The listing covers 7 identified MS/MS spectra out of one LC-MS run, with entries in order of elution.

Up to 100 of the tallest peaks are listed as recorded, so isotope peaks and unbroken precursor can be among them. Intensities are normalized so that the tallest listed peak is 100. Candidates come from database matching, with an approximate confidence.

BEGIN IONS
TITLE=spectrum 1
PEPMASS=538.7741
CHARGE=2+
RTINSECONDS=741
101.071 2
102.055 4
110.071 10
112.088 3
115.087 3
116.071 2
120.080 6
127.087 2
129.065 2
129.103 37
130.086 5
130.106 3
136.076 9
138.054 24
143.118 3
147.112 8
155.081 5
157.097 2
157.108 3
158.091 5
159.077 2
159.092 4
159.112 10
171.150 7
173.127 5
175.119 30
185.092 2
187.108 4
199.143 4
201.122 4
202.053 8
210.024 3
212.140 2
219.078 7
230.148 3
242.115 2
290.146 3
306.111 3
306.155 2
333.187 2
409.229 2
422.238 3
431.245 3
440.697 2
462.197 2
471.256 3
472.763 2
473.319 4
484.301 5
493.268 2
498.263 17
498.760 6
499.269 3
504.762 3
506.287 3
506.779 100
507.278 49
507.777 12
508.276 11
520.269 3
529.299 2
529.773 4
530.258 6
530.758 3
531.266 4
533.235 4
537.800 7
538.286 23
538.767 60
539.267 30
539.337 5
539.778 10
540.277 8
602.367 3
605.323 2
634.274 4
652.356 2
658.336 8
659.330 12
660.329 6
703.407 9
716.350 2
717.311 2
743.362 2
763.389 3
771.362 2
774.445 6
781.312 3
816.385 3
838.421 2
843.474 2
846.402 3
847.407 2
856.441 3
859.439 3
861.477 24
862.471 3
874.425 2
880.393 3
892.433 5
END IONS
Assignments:
| m/z | ion |
|---|---|
| 175.119 | y1 +R |
| 659.330 | b5 |
| 716.350 | b6 +G |
| 157.108 | y1-H2O |
| 158.091 | y1-NH3 |
| 743.362 | y6-CH4SO |
| 856.441 | y7-CH4SO |
| 652.356 | b6-CH4SO |
| 506.779 | p-CH4SO²⁺ |
| 529.773 | p-H2O²⁺ |
| 530.258 | p-NH3²⁺ |
| 101.071 | imm Q |
| 112.088 | imm R-NH3 |
| 159.092 | imm W |
| 507.278 | p-CH4SO²⁺ 13C |
| 507.777 | p-CH4SO²⁺ 13C2 |
| 508.276 | p-CH4SO²⁺ 13C3 |
| 530.758 | p-NH3²⁺ 13C |
| 660.329 | b5 13C |
Possible identities:
1. RIQNM[Oxidation]GWR (85%)

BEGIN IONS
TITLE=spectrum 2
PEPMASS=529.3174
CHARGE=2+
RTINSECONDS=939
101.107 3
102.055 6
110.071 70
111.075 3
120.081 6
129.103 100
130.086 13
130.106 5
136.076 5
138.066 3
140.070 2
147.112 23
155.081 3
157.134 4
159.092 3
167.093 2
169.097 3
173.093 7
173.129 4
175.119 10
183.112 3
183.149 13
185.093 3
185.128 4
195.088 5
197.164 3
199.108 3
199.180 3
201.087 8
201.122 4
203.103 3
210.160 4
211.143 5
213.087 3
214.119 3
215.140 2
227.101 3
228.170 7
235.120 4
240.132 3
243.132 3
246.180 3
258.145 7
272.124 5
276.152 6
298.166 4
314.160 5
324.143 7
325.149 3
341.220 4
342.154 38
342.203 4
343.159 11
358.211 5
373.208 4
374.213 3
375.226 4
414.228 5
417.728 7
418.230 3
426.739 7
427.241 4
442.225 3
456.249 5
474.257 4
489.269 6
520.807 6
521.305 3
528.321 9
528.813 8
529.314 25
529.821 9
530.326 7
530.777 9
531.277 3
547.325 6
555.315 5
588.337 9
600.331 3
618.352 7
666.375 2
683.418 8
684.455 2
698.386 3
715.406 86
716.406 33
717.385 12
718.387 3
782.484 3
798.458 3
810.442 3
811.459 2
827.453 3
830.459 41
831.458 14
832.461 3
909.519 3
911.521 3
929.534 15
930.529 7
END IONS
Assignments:
| m/z | ion |
|---|---|
| 147.112 | y1 +K |
| 276.152 | y2 +E |
| 375.226 | y3 +V |
| 489.269 | y4 +N |
| 588.337 | y5 +V |
| 717.385 | y6 +E |
| 830.459 | y7 +L |
| 929.534 | y8 +V |
| 228.170 | b2 +KV |
| 683.418 | b6 |
| 342.203 | b6²⁺ |
| 782.484 | b7 +V |
| 911.521 | b8 +E |
| 129.103 | y1-H2O |
| 130.086 | y1-NH3 |
| 258.145 | y2-H2O |
| 210.160 | b2-H2O |
| 211.143 | b2-NH3 |
| 666.375 | b6-NH3 |
| 101.107 | a1 |
| 520.807 | p-NH3²⁺ |
| 456.249 | LEVN internal |
| 102.055 | imm E |
| 130.106 | y1-H2O 13C |
| 521.305 | p-NH3²⁺ 13C |
| 718.387 | y6 13C |
| 831.458 | y7 13C |
| 832.461 | y7 13C2 |
Possible identities:
1. KVLEVNVEK (99%)

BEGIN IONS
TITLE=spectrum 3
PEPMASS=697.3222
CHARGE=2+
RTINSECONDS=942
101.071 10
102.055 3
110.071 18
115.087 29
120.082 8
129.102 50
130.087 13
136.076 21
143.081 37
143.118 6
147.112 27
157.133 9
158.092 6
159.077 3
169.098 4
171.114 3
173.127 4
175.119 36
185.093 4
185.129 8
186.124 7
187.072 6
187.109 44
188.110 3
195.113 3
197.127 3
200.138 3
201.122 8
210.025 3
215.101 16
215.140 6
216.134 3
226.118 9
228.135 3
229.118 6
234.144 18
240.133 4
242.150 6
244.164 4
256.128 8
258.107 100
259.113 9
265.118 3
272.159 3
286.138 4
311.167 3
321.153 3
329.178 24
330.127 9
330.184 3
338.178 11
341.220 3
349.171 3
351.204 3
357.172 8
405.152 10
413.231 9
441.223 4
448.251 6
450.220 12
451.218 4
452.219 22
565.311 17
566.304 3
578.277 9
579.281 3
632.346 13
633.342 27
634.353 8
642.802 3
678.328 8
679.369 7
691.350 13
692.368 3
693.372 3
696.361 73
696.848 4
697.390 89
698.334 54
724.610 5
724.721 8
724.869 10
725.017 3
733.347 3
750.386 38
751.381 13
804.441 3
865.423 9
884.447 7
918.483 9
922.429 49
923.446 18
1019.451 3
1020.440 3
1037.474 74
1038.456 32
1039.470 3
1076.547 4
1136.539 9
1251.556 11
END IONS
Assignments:
| m/z | ion |
|---|---|
| 175.119 | y1 +R |
| 338.178 | y2 +Y |
| 452.219 | y3 +N |
| 565.311 | y4 +I |
| 693.372 | y5 +Q |
| 750.386 | y6 +G |
| 865.423 | y7 +D |
| 922.429 | y8 +G |
| 1037.474 | y9 +D |
| 1136.539 | y10 +V |
| 1251.556 | y11 +D |
| 143.081 | b2 +AA |
| 258.107 | b3 +D |
| 357.172 | b4 +V |
| 158.092 | y1-NH3 |
| 321.153 | y2-NH3 |
| 733.347 | y6-NH3 |
| 1019.451 | y9-H2O |
| 1020.440 | y9-NH3 |
| 1038.456 | b11-H2O |
| 115.087 | a2 |
| 329.178 | a4 |
| 159.077 | AD-CO internal |
| 187.072 | AD internal |
| 187.109 | DV-CO internal |
| 200.138 | IN-CO internal |
| 215.101 | DV internal |
| 228.135 | IN internal |
| 242.150 | QI internal |
| 286.138 | ADV internal |
| 330.127 | DVD internal |
| 101.071 | imm Q |
| 136.076 | imm Y |
| 188.110 | DV-CO internal 13C |
| 259.113 | b3 13C |
| 330.184 | a4 13C |
Possible identities:
1. AADVDGDGQINYR (99%)

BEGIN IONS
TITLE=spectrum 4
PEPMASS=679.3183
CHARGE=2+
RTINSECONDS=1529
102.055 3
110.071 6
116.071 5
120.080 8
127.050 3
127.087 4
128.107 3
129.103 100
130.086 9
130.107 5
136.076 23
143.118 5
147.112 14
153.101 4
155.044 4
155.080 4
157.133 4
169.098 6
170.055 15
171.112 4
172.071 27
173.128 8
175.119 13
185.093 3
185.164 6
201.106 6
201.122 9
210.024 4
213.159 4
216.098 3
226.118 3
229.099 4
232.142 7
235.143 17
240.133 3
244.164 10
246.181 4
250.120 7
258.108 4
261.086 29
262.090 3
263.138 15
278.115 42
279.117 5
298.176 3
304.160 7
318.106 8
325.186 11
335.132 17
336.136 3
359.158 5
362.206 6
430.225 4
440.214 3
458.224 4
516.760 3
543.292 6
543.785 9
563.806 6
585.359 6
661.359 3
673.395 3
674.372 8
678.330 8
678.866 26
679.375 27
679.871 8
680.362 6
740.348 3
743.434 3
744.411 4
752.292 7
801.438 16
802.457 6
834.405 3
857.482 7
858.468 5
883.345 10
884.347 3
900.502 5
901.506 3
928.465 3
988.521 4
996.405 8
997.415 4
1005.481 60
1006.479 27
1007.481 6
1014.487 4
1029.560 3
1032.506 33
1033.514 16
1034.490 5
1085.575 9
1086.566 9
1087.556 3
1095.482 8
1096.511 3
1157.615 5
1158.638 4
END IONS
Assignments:
| m/z | ion |
|---|---|
| 175.119 | y1 +R |
| 752.292 | y6 |
| 883.345 | y7 +M |
| 996.405 | y8 +L |
| 1095.482 | y9 +V |
| 263.138 | b2 +YV |
| 362.206 | b3 +V |
| 235.143 | a2 |
| 136.076 | imm Y |
| 884.347 | y7 13C |
| 997.415 | y8 13C |
Possible identities:
1. YVVLMC[Carbamidomethyl]SDQSR (90%)

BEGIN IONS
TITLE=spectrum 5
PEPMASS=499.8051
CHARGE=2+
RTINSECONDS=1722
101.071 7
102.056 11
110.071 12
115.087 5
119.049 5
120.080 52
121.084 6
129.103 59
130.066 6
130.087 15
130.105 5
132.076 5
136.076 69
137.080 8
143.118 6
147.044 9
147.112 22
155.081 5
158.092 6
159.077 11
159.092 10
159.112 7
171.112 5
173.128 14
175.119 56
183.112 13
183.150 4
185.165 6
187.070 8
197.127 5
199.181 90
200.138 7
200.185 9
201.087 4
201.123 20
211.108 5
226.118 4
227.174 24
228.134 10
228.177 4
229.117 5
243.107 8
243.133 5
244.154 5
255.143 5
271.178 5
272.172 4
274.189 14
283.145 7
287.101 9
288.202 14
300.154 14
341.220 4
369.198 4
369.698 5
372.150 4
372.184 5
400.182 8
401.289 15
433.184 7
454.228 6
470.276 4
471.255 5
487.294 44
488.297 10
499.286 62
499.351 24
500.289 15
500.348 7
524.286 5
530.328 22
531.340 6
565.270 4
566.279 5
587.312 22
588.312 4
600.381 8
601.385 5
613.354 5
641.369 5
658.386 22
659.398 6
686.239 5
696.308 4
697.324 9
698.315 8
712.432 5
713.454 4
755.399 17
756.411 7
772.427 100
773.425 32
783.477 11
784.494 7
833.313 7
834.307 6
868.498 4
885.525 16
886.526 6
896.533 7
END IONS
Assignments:
| m/z | ion |
|---|---|
| 175.119 | y1 +R |
| 288.202 | y2 +L |
| 401.289 | y3 +I |
| 530.328 | y4 +E |
| 658.386 | y5 +Q |
| 772.427 | y6 +N |
| 885.525 | y7 +L |
| 227.174 | b2 +LL |
| 341.220 | b3 +N |
| 158.092 | y1-NH3 |
| 271.178 | y2-NH3 |
| 641.369 | y5-NH3 |
| 755.399 | y6-NH3 |
| 868.498 | y7-NH3 |
| 199.181 | a2 |
| 372.150 | NQE internal |
| 101.071 | imm Q |
| 102.056 | imm E |
| 200.185 | a2 13C |
| 228.177 | b2 13C |
| 773.425 | y6 13C |
| 886.526 | y7 13C |
Possible identities:
1. LLNQEILR (99%)

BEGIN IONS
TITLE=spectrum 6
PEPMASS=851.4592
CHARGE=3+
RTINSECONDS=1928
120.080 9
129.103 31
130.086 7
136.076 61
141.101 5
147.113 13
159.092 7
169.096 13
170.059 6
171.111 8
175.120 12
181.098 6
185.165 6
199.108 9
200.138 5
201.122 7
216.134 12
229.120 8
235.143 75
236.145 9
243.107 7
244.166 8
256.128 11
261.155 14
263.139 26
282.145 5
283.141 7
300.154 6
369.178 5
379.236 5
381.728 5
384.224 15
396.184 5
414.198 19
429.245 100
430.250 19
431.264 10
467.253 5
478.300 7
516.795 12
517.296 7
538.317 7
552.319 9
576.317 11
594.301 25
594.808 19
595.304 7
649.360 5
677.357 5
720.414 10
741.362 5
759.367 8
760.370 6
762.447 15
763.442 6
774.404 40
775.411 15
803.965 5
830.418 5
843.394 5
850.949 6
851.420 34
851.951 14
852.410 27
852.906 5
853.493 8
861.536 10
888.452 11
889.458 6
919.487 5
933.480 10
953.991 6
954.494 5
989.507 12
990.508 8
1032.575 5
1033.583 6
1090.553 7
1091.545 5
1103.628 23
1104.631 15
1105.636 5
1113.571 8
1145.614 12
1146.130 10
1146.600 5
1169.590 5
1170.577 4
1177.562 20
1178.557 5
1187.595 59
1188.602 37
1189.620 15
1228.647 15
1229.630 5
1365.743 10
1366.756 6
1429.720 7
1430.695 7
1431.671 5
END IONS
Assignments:
| m/z | ion |
|---|---|
| 147.113 | y1 +K |
| 261.155 | y2 +N |
| 429.245 | y4 +PA |
| 576.317 | y5 +F |
| 677.357 | y6 +T |
| 774.404 | y7 +P |
| 888.452 | y8 +N |
| 989.507 | y9 +T |
| 1090.553 | y10 +T |
| 1187.595 | y11 +P |
| 594.301 | y11²⁺ |
| 1429.720 | y15 |
| 953.991 | y20²⁺ |
| 1145.614 | y24²⁺ |
| 263.139 | b2 +VY |
| 1365.743 | b15 |
| 1146.600 | b24²⁺ |
| 129.103 | y1-H2O |
| 130.086 | y1-NH3 |
| 1169.590 | y11-H2O |
| 1170.577 | y11-NH3 |
| 235.143 | a2 |
| 141.101 | PA-CO internal |
| 169.096 | PA internal |
| 171.111 | PT-CO internal |
| 181.098 | PT-H2O internal |
| 199.108 | PT internal |
| 216.134 | SK internal |
| 243.107 | GGGA internal |
| 256.128 | PAS internal |
| 282.145 | PTT-H2O internal |
| 283.141 | PAN internal |
| 300.154 | PTT internal |
| 379.236 | PPAI internal |
| 384.224 | PASK internal |
| 414.198 | PTTN internal |
| 478.300 | PPAIV internal |
| 120.080 | imm F |
| 136.076 | imm Y |
| 236.145 | a2 13C |
| 430.250 | y4 13C |
| 594.808 | y11²⁺ 13C |
| 595.304 | y11²⁺ 13C2 |
| 775.411 | y7 13C |
| 889.458 | y8 13C |
| 954.494 | y20²⁺ 13C |
| 990.508 | y9 13C |
| 1188.602 | y11 13C |
| 1366.756 | b15 13C |
Possible identities:
1. VYPASKPPAIVGGGAPTTNPTFPANK (99%)

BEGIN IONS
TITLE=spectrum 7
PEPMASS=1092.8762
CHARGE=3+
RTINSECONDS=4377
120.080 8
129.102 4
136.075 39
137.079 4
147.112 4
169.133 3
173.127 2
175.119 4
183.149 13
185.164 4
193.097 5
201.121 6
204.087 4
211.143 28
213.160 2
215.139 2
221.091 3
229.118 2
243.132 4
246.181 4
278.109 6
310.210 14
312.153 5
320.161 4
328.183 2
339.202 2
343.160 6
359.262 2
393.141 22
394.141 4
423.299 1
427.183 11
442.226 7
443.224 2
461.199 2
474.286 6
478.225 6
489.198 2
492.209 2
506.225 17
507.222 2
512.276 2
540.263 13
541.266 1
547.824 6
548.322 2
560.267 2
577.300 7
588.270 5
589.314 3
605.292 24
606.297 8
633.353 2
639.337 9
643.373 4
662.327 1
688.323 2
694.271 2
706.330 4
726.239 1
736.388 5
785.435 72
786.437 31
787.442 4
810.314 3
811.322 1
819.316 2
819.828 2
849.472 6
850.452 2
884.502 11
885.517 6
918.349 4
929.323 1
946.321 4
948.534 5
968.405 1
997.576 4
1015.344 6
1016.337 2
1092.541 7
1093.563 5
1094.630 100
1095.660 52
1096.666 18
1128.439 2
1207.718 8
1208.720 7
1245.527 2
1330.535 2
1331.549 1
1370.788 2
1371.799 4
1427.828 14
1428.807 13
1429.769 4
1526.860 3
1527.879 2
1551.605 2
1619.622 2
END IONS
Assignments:
| m/z | ion |
|---|---|
| 147.112 | y1 +K |
| 246.181 | y2 +V |
| 359.262 | y3 +I |
| 474.286 | y4 +D |
| 589.314 | y5 +D |
| 785.435 | y7 +PV |
| 884.502 | y8 +V |
| 997.576 | y9 +L |
| 1094.630 | y10 +P |
| 547.824 | y10²⁺ |
| 1207.718 | y11 +L |
| 1370.788 | y12 +Y |
| 1427.828 | y13 +G |
| 1526.860 | y14 +V |
| 278.109 | b2 +YN |
| 393.141 | b3 +D |
| 506.225 | b4 +L |
| 605.292 | b5 +V |
| 706.330 | b6 +T |
| 968.405 | b8 +DM[Oxidation] |
| 1330.535 | b11 +TNM[Oxidation] |
| 129.102 | y1-H2O |
| 489.198 | b4-NH3 |
| 588.270 | b5-NH3 |
| 688.323 | b6-H2O |
| 1619.622 | b14-H2O |
| 478.225 | a4 |
| 173.127 | VT-CO internal |
| 183.149 | LP-CO internal |
| 185.164 | LV-CO internal |
| 193.097 | GY-CO internal |
| 201.121 | VT internal |
| 211.143 | LP internal |
| 213.160 | LV internal |
| 221.091 | GY internal |
| 229.118 | DL internal |
| 310.210 | PLV internal |
| 312.153 | PVD internal |
| 328.183 | DLV internal |
| 343.160 | NDL internal |
| 442.226 | NDLV internal |
| 540.263 | PVDDI internal |
| 136.075 | imm Y |
| 137.079 | imm Y 13C |
| 394.141 | b3 13C |
| 541.266 | PVDDI internal 13C |
| 548.322 | y10²⁺ 13C |
| 606.297 | b5 13C |
| 786.437 | y7 13C |
| 787.442 | y7 13C2 |
| 1208.720 | y11 13C |
| 1331.549 | b11 13C |
Possible identities:
1. YNDLVTDM[Oxidation]TNM[Oxidation]GYSLVGYLPLVPVDDIVK (99%)

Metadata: This one is from Arabidopsis thaliana. The study asks how heat stress changes the nuclear proteome of Arabidopsis seedlings. Nuclei were isolated from 15-day-old Col-0 seedlings at 22 °C, after 37 °C for 4 h or 24 h, and after 24 h recovery at 22 °C, with three biological replicates each, and analysed by label-free quantification. Experimental condition: strain: Col-0; material: seedling nuclei; time: 15-day-old seedlings; medium: MS medium with 1% sucrose; extract: nuclear protein extract. Protease: trypsin. Acquisition instrument: Q Exactive Plus.